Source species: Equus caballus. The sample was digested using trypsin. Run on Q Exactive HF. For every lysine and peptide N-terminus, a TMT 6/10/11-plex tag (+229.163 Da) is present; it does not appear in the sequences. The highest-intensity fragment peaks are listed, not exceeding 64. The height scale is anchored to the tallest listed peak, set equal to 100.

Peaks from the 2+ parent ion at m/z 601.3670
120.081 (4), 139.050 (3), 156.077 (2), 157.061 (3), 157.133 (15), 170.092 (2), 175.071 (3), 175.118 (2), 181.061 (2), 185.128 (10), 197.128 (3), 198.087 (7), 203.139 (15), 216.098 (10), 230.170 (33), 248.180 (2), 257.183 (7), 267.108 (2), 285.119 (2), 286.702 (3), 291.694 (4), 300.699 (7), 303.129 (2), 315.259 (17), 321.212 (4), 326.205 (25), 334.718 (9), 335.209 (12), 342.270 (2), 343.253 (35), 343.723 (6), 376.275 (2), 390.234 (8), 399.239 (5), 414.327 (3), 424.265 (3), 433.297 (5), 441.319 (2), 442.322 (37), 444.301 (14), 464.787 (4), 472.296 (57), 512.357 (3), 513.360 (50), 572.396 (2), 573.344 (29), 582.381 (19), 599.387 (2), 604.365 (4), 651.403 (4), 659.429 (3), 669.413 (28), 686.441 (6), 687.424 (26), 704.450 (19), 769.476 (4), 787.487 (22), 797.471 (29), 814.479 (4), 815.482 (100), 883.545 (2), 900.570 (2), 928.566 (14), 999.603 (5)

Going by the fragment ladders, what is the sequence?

Since the precursor at m/z 601.3670 has charge 2+, its neutral mass is 1200.719 Da.

Series: b; read from: N-terminus; start: a proton (1.007):
b1 343.253: +342.246 = L/I with the terminal +229.16
b2 442.322: +99.069 = V
b3 513.360: +71.038 = A
b5 687.424: +174.064 = perhaps A + C, or S + S (order unknown)
b6 815.482: +128.058 = Q
b7 928.566: +113.084 = L/I
b8 999.603: +71.037 = A
Remaining mass between the last b ion and MH+ - H2O: 184.11 = perhaps A + L/I (order unknown)

Result: LVA[174.064]QLA[184.11], incomplete where a mass is shown. L = Leu or Ile.

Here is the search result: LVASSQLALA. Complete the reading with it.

The gap of 174.064 is SS, calculated 174.064.
The gap of 184.11 is LA, calculated 184.121.
The peptide's calculated mass is 1200.728 Da.

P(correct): 99%
Annotation: 157.061: int SS-H2O | 175.071: int SS | 185.128: y2-H2O | 198.087: int SQ-H2O | 203.139: y2 | 216.098: int SQ | 230.170: tag ion | 285.119: int SSQ-H2O | 303.129: int SSQ | 315.259: a1 | 343.253: b1 | 414.327: a2 | 442.322: b2 | 513.360: b3 | 582.381: b4-H2O | 659.429: a5 | 669.413: b5-H2O | 687.424: b5 | 787.487: a6 | 797.471: b6-H2O | 815.482: b6 | 900.570: a7 | 928.566: b7 | 999.603: b8